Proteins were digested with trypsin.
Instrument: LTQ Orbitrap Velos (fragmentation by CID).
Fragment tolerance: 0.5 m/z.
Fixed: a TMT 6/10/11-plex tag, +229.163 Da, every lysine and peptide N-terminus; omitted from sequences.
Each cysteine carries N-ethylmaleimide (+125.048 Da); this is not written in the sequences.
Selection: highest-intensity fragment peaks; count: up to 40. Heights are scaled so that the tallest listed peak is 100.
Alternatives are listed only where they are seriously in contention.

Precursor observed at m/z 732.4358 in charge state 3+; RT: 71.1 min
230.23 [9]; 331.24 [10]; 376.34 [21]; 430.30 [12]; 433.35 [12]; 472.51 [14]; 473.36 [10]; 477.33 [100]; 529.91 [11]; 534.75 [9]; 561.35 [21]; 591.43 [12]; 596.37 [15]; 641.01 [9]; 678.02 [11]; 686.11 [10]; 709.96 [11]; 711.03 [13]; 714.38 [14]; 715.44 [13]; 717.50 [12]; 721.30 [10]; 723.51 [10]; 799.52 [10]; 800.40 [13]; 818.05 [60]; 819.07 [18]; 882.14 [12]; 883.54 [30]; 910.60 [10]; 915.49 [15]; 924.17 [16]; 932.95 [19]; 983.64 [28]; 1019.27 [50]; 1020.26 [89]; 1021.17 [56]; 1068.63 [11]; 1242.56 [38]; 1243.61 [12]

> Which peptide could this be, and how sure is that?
{"TVMPAWVIDKYGK": "99%"}

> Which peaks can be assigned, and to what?
331.24  b1
376.34  y1
430.30  b2
433.35  y2
477.33  y4^2+
534.75  y5^2+
561.35  b3
591.43  y6^2+
596.37  y3
641.01  y7^2+
800.40  b10^2+
818.05  y10^2+
882.14  b11^2+
883.54  y11^2+
910.60  b12^2+
915.49  b6
924.17  y12-18^2+
932.95  y12^2+
1068.63  y5
1242.56  b9
1243.61  b9 13C

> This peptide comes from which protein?
NAD(P)H oxidoreductase RTN4IP1, mitochondrial (Rtn4ip1, Q924D0), residues 41 to 53.